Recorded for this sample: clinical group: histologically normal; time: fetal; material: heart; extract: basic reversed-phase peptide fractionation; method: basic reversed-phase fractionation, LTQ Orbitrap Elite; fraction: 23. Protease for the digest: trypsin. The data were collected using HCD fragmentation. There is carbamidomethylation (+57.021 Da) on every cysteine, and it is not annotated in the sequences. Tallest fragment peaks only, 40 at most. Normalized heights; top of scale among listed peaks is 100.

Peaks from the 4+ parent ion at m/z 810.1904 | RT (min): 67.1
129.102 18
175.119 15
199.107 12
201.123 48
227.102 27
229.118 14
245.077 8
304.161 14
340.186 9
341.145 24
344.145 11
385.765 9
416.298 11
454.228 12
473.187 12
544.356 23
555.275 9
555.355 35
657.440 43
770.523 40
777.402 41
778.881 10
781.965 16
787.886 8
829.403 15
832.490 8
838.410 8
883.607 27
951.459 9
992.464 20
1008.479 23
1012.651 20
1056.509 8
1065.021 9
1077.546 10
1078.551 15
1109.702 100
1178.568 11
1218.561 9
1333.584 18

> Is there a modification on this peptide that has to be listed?
Yes, it carries deamidation on Q20.

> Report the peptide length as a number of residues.
It contains 27 residues.

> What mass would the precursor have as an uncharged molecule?
Multiplying (m/z − 1.00728) by 4 gives a neutral mass of 3236.732 Da.

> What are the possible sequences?
DLDELSRYPEDKITPENLPQ[Deamidated]ILLQLKR - 99%

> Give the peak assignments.
175.119 -> y1 | 199.107 -> int. TP | 201.123 -> a2 | 227.102 -> int. PE | 229.118 -> b2 | 245.077 -> int. DE | 340.186 -> int. LPQ[Deamidated] | 341.145 -> int. PEN | 344.145 -> b3 | 385.765 -> y6^2 | 416.298 -> y3 | 454.228 -> int. PENL | 473.187 -> b4 | 544.356 -> y4 | 555.355 -> y9^2 | 657.440 -> y5 | 770.523 -> y6 | 778.881 -> b13-18^2 | 781.965 -> y13^2 | 787.886 -> b13^2 | 829.403 -> b7 | 832.490 -> y14^2 | 838.410 -> b14^2 | 883.607 -> y7 | 951.459 -> b16^2 | 992.464 -> b8 | 1008.479 -> b17^2 | 1012.651 -> y8 | 1056.509 -> b18-17^2 | 1065.021 -> b18^2 | 1109.702 -> y9 | 1218.561 -> b10 | 1333.584 -> b11